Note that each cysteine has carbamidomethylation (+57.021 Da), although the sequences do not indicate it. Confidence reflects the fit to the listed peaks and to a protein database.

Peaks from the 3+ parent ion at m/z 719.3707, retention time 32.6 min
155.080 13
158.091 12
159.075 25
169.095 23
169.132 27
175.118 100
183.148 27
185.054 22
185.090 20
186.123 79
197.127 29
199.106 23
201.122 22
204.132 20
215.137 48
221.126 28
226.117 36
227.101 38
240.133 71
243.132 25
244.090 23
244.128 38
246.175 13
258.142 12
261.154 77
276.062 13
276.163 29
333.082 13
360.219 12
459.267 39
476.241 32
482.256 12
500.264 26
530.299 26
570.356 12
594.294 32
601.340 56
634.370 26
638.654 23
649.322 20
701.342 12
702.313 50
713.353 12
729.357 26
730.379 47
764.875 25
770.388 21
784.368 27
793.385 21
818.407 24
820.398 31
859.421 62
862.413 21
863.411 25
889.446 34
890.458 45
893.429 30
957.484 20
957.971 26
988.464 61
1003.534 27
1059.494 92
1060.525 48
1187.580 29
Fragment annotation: {"175.118": "y1 +R", "459.267": "y5", "530.299": "y6 +A", "601.340": "y7 +A", "730.379": "y8 +E", "859.421": "y9 +E", "988.464": "y10 +E", "1059.494": "y11 +A", "1187.580": "y12 +K", "594.294": "y12^2", "729.357": "y15^2 +AAQ", "764.875": "y16^2 +A", "893.429": "y18^2 +EQ", "957.484": "y19^2 +K", "638.654": "y19^3", "243.132": "b2 +LE", "500.264": "b4 +KE", "770.388": "b7 +QAA", "158.091": "y1-NH3", "649.322": "y13-H2O^2", "820.398": "y17-NH3^2", "482.256": "b4-H2O", "476.241": "b9-H2O^2", "215.137": "a2", "713.353": "precursor-H2O^3", "240.133": "internal-EK-H2O", "258.142": "internal-EK"}
Assignment: LEKEQAAAQKAEEEAAAAAAR (confidence 99%)
Mods: none
Elemental formula: C89H150N28O34
Monoisotopic mass: 2155.0869 Da
Mass error: +1.6 ppm
Share of listed intensity explained: 49%
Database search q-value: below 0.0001
Protein's organism: Phaeodactylum tricornutum
Neutral mass: 2155.090 Da

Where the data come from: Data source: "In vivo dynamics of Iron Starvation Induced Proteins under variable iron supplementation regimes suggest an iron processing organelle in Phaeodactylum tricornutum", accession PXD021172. The sample derives from Phaeodactylum tricornutum. Sample conditions: material: cells. The protease used was trypsin. Mass spectrometer: Q Exactive Plus.